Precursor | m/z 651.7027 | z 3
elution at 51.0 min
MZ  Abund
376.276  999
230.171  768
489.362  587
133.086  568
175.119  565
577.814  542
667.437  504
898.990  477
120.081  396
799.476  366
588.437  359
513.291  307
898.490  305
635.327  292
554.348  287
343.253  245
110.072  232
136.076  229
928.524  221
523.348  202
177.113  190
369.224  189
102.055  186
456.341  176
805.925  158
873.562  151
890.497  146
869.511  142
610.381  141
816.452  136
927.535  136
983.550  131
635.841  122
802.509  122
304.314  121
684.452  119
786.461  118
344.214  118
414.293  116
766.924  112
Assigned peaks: -
Rank 1: no peptide assigned

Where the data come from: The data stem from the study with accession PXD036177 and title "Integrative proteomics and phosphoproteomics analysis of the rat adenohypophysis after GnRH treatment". The sample is from Rattus norvegicus. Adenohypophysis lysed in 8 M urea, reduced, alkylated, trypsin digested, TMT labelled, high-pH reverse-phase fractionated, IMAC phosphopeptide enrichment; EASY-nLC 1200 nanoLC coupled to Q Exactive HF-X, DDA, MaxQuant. Sample details: material: adenohypophysis; multiplexed conditions: negative control and GnRH (gonadorelin) treated. Enzyme: trypsin. Fragmentation mode: HCD.